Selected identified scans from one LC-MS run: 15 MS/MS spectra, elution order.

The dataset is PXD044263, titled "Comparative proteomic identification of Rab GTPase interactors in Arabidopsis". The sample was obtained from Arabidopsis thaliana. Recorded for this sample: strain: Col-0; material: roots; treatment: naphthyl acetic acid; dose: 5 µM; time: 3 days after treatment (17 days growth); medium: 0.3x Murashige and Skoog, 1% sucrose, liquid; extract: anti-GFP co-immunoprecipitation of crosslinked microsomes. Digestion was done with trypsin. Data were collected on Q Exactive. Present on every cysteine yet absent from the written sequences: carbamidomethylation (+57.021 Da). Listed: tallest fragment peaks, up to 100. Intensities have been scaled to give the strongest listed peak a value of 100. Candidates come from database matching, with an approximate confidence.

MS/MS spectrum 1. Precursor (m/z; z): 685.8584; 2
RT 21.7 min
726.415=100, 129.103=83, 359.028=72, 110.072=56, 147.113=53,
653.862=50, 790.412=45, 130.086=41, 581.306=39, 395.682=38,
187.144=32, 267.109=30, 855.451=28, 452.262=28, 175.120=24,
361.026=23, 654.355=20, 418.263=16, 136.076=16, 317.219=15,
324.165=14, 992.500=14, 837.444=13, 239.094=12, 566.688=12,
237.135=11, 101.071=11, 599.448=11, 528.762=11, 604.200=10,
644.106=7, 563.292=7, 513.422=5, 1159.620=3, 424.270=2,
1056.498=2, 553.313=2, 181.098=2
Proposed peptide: KSVHEPM[Oxidation]QTGLK 99%
Formula: C58H99N17O19S
Monoisotopic mass: 1369.7024 Da
Annotation:
mz,ion
147.113,y1
317.219,y3
418.263,y4
790.412,y7
528.762,y9++
452.262,b4
581.306,b5
129.103,y1-H2O
130.086,y1-NH3
726.415,y7-CH4SO
563.292,b5-H2O
424.270,a4
553.313,a5
653.862,precursor-CH4SO++
324.165,internal SVH
101.071,Imm-Q
110.072,Imm-H

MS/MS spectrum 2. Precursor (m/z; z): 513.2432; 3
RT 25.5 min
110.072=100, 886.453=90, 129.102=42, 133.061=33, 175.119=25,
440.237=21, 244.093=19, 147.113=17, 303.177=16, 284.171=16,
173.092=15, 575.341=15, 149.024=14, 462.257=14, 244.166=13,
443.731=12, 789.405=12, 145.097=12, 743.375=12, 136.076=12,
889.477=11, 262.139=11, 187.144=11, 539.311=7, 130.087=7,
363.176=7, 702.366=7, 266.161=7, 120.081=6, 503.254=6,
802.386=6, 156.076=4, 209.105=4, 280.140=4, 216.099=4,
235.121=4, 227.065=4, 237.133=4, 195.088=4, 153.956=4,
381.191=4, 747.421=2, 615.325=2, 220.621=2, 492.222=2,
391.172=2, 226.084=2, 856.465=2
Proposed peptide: DQEAAHPSYVHGAR 99%
Formula: C65H96N22O22
Monoisotopic mass: 1536.7070 Da
Annotation:
mz,ion
175.119,y1
303.177,y3
440.237,y4
220.621,y4++
539.311,y5
702.366,y6
789.405,y7
886.453,y8
443.731,y8++
244.093,b2
503.254,y9-H2O++
226.084,b2-H2O
227.065,b2-NH3
216.099,a2
195.088,internal HG
209.105,internal AH
235.121,internal HP
237.133,internal VH
280.140,internal AAH
110.072,Imm-H
136.076,Imm-Y

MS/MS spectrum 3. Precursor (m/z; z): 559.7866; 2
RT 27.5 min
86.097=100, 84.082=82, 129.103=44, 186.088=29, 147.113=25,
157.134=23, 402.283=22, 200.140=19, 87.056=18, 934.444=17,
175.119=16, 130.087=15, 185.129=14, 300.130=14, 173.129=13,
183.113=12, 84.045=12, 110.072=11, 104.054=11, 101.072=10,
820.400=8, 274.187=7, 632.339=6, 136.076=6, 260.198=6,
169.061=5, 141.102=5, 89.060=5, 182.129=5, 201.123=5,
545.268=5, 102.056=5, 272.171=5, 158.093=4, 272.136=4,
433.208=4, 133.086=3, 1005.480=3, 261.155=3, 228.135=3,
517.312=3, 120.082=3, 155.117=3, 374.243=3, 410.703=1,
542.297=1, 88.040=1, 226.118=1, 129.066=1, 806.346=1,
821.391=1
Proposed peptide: LANGMDDVRK 99%
Formula: C45H79N15O16S
Monoisotopic mass: 1117.5550 Da
Source protein: Phospholipid-transporting ATPase 3 (ALA3, Q9XIE6)
Location: 604-613
Species: Arabidopsis thaliana
Annotation:
mz,ion
147.113,y1
402.283,y3
517.312,y4
632.339,y5
820.400,y7
410.703,y7++
934.444,y8
1005.480,y9
185.129,b2
129.103,y1-H2O
130.087,y1-NH3
157.134,a2
84.082,Imm-K-NH3
86.097,Imm-L/I
87.056,Imm-N
88.040,Imm-D
104.054,Imm-M

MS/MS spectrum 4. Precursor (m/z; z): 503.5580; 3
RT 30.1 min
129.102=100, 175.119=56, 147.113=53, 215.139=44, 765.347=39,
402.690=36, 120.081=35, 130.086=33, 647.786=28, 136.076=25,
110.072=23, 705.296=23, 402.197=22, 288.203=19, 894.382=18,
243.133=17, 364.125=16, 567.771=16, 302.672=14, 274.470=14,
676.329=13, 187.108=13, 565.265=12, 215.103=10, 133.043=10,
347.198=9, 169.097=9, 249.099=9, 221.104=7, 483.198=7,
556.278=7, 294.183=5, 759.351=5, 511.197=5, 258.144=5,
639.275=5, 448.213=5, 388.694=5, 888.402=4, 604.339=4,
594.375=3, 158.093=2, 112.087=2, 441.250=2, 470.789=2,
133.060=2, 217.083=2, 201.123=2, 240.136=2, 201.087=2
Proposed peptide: VDCTQEGDLCRR 99%
Formula: C57H97N21O23S2
Monoisotopic mass: 1507.6508 Da
Annotation:
mz,ion
175.119,y1
604.339,y4
302.672,y4++
388.694,y6++
567.771,y9++
647.786,y10++
705.296,y11++
215.103,b2
158.093,y1-NH3
759.351,y6-NH3
888.402,y7-NH3
639.275,y10-NH3++
187.108,a2
112.087,Imm-R-NH3
133.043,Imm-C(cam)

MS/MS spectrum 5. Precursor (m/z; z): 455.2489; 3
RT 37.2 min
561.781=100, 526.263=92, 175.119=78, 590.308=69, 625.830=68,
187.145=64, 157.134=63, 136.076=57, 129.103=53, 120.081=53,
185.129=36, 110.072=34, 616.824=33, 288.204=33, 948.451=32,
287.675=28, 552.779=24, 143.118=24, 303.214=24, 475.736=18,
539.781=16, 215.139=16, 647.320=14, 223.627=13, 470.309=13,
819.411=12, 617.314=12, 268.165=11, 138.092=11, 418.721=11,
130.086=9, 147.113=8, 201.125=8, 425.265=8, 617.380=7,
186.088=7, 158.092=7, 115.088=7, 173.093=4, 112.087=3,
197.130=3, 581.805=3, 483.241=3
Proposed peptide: IATLEFDRDRK 99%
Formula: C59H98N18O19
Monoisotopic mass: 1362.7256 Da
Annotation:
mz,ion
147.113,y1
303.214,y2
287.675,y4++
418.721,y6++
483.241,y7++
539.781,y8++
590.308,y9++
625.830,y10++
185.129,b2
129.103,y1-H2O
130.086,y1-NH3
819.411,y6-NH3
948.451,y7-NH3
581.805,y9-NH3++
616.824,y10-H2O++
617.314,y10-NH3++
268.165,b3-H2O
157.134,a2
173.093,internal AT
187.145,internal TL-CO
197.130,internal TL-H2O
215.139,internal TL
112.087,Imm-R-NH3
120.081,Imm-F

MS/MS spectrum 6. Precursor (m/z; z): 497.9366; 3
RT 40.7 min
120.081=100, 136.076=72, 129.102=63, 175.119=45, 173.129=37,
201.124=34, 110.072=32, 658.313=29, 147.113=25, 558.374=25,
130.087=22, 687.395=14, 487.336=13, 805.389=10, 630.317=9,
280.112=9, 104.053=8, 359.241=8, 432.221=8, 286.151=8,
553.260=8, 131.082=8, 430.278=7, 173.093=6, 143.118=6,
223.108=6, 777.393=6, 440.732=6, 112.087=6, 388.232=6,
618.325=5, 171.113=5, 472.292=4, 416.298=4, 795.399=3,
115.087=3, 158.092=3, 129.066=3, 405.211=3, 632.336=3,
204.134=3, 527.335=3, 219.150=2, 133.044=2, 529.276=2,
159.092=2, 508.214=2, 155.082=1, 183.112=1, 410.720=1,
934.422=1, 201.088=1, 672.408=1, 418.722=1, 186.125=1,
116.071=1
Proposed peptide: VGRDTEFEAALRK 99%
Formula: C64H106N20O21
Monoisotopic mass: 1490.7841 Da
Annotation:
mz,ion
147.113,y1
416.298,y3
487.336,y4
558.374,y5
529.276,b5
658.313,b6
805.389,b7
934.422,b8
130.087,y1-NH3
129.102,a2
630.317,a6
777.393,a7
173.093,internal EA-CO
201.088,internal EA
112.087,Imm-R-NH3
120.081,Imm-F

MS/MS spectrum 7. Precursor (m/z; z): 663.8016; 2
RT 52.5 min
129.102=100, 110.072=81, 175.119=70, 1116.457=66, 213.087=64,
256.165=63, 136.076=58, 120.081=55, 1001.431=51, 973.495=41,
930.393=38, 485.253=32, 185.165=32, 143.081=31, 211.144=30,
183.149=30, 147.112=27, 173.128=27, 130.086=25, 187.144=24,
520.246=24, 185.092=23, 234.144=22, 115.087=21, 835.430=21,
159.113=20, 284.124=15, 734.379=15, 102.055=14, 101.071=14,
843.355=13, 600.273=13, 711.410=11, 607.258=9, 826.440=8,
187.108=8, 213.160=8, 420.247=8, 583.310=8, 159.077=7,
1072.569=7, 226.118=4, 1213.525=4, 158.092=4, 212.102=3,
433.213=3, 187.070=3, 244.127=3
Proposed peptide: LPDASNEDFYR 99%
Formula: C58H83N15O21
Monoisotopic mass: 1325.5888 Da
Annotation:
mz,ion
175.119,y1
485.253,y3
600.273,y4
843.355,y6
930.393,y7
1001.431,y8
1116.457,y9
1213.525,y10
607.258,y10++
211.144,b2
158.092,y1-NH3
183.149,a2
284.124,internal PDA
102.055,Imm-E
120.081,Imm-F
136.076,Imm-Y
Probably mixed in: AALVFDKYSVSK/2 at m/z 664.37, with b2 143.081, y1 147.112, y2 234.144, b3 256.165, y4 420.247, y5 583.310, y8 973.495, y9 1072.569

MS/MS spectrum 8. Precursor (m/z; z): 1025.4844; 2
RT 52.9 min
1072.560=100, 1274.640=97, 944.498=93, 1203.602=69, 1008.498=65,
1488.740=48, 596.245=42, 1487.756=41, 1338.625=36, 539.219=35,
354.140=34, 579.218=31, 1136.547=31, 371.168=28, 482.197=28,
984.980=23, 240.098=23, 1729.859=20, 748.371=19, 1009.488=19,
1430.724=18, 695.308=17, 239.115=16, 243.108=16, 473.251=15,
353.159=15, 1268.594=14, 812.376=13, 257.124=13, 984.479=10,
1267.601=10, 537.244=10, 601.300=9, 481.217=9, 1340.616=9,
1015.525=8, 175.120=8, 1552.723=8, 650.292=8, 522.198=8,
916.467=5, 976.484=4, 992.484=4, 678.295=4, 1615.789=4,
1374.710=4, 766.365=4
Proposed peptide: QQNQGGVAMGAPVFQGGM[Oxidation]TR 90%
Formula: C84H136N28O28S2
Monoisotopic mass: 2048.9520 Da
Annotation:
mz,ion
175.120,y1
537.244,y5
812.376,y7
1008.498,y9
1136.547,y11
1267.601,y12
1338.625,y13
257.124,b2
371.168,b3
473.251,y5-CH4SO
748.371,y7-CH4SO
944.498,y9-CH4SO
1072.560,y11-CH4SO
1203.602,y12-CH4SO
1274.640,y13-CH4SO
1430.724,y15-CH4SO
1487.756,y16-CH4SO
1729.859,y18-CH4SO
239.115,b2-H2O
240.098,b2-NH3
353.159,b3-H2O
354.140,b3-NH3
481.217,b4-H2O
482.197,b4-NH3
539.219,b5-NH3
596.245,b6-NH3
695.308,b7-NH3
1552.723,b16-H2O
243.108,internal QGG
1268.594,y12 M+1

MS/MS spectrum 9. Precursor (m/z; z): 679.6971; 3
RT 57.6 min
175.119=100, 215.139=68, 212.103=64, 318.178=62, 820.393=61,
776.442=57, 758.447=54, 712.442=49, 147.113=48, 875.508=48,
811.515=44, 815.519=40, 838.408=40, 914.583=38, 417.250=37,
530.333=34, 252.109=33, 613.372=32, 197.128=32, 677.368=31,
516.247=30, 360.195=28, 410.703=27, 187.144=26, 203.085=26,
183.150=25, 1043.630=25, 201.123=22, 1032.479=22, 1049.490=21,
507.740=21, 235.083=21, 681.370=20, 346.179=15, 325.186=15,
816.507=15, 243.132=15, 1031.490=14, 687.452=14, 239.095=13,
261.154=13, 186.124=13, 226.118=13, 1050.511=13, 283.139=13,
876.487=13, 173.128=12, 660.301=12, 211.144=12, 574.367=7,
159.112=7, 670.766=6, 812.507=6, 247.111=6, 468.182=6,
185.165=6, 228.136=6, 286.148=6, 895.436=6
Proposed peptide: ELKNHTDPNIVVM[Oxidation]LVGNK 99%
Formula: C88H149N25O28S
Monoisotopic mass: 2036.0725 Da
Annotation:
mz,ion
147.113,y1
261.154,y2
318.178,y3
417.250,y4
530.333,y5
677.368,y6
776.442,y7
875.508,y8
243.132,b2
838.408,b7
1049.490,b9
613.372,y6-CH4SO
712.442,y7-CH4SO
820.393,b7-H2O
410.703,b7-H2O++
1031.490,b9-H2O
1032.479,b9-NH3
516.247,b9-H2O++
215.139,a2
212.103,internal PN
228.136,internal NI
247.111,internal VM[Oxidation]
252.109,internal NH
325.186,internal PNI
346.179,internal VVM[Oxidation]
360.195,internal VM[Oxidation]L
468.182,internal NHTD

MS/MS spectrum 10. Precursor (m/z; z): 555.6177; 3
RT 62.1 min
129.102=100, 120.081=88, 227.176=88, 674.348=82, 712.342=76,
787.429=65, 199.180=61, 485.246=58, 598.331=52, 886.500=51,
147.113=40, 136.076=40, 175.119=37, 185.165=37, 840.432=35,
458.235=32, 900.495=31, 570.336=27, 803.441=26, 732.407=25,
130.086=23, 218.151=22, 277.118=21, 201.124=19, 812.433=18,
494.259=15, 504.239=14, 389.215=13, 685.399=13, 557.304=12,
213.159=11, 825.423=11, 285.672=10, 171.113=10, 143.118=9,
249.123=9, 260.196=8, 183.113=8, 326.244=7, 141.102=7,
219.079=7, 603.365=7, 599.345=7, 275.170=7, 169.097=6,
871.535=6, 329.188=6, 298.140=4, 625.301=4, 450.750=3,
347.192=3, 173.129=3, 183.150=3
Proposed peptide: GRDVGLNQISMFEAK 99%
Formula: C71H117N21O23S
Monoisotopic mass: 1663.8352 Da
Annotation:
mz,ion
147.113,y1
218.151,y2
347.192,y3
494.259,y4
625.301,y5
712.342,y6
825.423,y7
485.246,b5
598.331,b6
840.432,b8
129.102,y1-H2O
130.086,y1-NH3
201.124,y2-NH3
570.336,a6
812.433,a8
120.081,Imm-F

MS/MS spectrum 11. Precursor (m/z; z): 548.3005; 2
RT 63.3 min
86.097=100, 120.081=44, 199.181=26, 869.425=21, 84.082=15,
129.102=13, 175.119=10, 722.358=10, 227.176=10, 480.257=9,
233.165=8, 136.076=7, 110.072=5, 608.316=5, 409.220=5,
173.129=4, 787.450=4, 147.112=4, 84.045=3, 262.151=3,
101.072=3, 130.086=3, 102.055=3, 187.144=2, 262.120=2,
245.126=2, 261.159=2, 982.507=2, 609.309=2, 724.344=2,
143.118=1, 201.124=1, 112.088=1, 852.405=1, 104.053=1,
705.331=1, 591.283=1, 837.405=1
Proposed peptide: LLFNQAFSR 99%
Formula: C51H78N14O13
Monoisotopic mass: 1094.5873 Da
Annotation:
mz,ion
175.119,y1
262.151,y2
409.220,y3
480.257,y4
608.316,y5
722.358,y6
869.425,y7
982.507,y8
227.176,b2
245.126,y2-NH3
591.283,y5-NH3
705.331,y6-NH3
852.405,y7-NH3
199.181,a2
233.165,internal LF-CO
261.159,internal LF
262.120,internal FN
84.045,Imm-Q-NH3
86.097,Imm-L/I
101.072,Imm-Q
112.088,Imm-R-NH3
120.081,Imm-F

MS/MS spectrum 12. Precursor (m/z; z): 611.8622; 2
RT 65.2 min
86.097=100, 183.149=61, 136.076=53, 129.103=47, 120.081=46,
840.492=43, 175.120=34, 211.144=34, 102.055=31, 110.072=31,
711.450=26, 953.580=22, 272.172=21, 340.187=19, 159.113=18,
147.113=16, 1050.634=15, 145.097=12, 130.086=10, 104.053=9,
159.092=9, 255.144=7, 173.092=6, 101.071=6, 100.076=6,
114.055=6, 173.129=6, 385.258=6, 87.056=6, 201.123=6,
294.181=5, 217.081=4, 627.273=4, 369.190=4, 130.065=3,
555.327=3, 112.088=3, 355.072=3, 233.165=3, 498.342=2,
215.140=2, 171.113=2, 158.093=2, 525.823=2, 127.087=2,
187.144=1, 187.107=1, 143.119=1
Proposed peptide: ATPLEVNIIPR 99%
Formula: C55H95N15O16
Monoisotopic mass: 1221.7081 Da
Annotation:
mz,ion
175.120,y1
272.172,y2
385.258,y3
498.342,y4
711.450,y6
840.492,y7
953.580,y8
1050.634,y9
525.823,y9++
173.092,b2
158.093,y1-NH3
255.144,y2-NH3
145.097,a2
340.187,internal PLE
86.097,Imm-L/I
87.056,Imm-N
102.055,Imm-E
112.088,Imm-R-NH3

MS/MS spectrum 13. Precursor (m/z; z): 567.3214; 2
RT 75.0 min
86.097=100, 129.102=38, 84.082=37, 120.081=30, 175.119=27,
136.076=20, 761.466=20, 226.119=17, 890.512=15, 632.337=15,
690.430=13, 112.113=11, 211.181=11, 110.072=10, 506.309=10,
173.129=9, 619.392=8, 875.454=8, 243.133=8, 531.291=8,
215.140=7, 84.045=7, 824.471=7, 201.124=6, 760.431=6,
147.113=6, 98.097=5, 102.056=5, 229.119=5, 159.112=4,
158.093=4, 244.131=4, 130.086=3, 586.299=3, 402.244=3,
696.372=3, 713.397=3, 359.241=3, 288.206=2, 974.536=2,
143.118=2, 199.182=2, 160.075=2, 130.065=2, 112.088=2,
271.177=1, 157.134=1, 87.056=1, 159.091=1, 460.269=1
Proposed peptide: GSVEAALFALR 99%
Formula: C51H84N14O15
Monoisotopic mass: 1132.6241 Da
Annotation:
mz,ion
175.119,y1
288.206,y2
359.241,y3
506.309,y4
619.392,y5
690.430,y6
761.466,y7
890.512,y8
244.131,b3
158.093,y1-NH3
271.177,y2-NH3
226.119,b3-H2O
201.124,internal VE-CO
229.119,internal VE
84.045,Imm-E-H2O
86.097,Imm-L/I
102.056,Imm-E
112.088,Imm-R-NH3
120.081,Imm-F

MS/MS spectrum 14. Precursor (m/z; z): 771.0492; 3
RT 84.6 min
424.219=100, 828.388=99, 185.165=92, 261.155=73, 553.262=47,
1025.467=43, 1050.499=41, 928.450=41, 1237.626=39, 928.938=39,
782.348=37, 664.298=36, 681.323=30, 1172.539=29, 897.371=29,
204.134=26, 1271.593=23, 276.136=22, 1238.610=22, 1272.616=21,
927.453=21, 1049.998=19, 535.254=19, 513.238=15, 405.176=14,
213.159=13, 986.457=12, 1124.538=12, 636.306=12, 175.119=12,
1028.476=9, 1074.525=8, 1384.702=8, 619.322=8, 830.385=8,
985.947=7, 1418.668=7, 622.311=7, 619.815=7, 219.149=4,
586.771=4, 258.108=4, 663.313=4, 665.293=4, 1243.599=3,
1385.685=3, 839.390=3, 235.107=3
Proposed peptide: IVKDFREYADFVFQEYGGK 99%
Formula: C109H155N25O31
Monoisotopic mass: 2310.1321 Da
Annotation:
mz,ion
204.134,y2
261.155,y3
424.219,y4
553.262,y5
681.323,y6
828.388,y7
927.453,y8
1074.525,y9
928.450,y15++
985.947,y16++
1049.998,y17++
213.159,b2
1237.626,b10
619.322,b10++
1384.702,b11
535.254,y5-H2O
663.313,y6-H2O
664.298,y6-NH3
1172.539,y10-NH3
586.771,y10-NH3++
185.165,a2
235.107,internal YA
258.108,internal QE
276.136,internal FQ
405.176,internal FQE
986.457,y16++ M+1
1050.499,y17++ M+1

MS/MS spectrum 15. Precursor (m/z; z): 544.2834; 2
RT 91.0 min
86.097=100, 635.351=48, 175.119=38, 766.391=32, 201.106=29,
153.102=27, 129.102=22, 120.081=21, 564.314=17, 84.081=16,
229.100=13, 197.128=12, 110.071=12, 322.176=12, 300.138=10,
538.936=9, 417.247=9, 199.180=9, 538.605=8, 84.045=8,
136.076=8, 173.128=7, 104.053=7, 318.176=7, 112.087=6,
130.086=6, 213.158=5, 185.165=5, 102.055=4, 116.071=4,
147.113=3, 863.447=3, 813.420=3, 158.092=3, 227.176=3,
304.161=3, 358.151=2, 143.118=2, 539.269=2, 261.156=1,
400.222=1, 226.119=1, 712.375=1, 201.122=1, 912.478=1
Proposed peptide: [Gln->pyro-Glu]-QIPMAFLER 99%
Formula: C50H78N12O13S
Monoisotopic mass: 1086.5532 Da
Annotation:
mz,ion
175.119,y1
304.161,y2
417.247,y3
564.314,y4
635.351,y5
318.176,y5++
766.391,y6
863.447,y7
322.176,b3
158.092,y1-NH3
400.222,y3-NH3
84.045,a1
197.128,a2
201.106,internal PM-CO
229.100,internal PM
300.138,internal PMA
86.097,Imm-L/I
102.055,Imm-E
104.053,Imm-M
112.087,Imm-R-NH3
120.081,Imm-F